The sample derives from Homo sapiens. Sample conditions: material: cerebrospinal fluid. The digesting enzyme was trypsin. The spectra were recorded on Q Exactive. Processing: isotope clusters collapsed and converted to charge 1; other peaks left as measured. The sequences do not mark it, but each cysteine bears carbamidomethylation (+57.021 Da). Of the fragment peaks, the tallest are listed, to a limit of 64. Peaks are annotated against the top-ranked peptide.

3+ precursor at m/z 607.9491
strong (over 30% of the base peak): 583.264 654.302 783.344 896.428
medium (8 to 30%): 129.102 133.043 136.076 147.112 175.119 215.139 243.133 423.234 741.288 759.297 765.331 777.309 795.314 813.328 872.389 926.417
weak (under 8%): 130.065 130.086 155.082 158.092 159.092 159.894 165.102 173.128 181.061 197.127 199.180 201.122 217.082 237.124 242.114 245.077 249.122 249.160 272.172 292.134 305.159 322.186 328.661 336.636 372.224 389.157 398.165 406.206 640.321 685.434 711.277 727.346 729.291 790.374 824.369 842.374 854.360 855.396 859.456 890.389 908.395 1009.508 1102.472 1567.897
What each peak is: {"783.344": "y6", "654.302": "y5", "896.428": "y7", "583.264": "y4", "175.119": "y1", "423.234": "y3", "795.314": "b6-H2O", "243.133": "LE internal", "813.328": "b6", "926.417": "b7", "215.139": "LE-CO internal", "133.043": "immonium C(cam)", "765.331": "y6-H2O", "322.186": "y2", "908.395": "b7-H2O", "173.128": "SL-CO internal", "398.165": "b6-H2O++", "292.134": "y4++", "201.122": "SL internal", "305.159": "y2-NH3", "249.122": "TF internal", "824.369": "b13++", "1009.508": "y8", "406.206": "y3-NH3", "158.092": "y1-NH3"}
Call: K(+162.05)CSTSSLLEACTFR
Assignment confidence: 0.40
Neutral mass: 1820.825 Da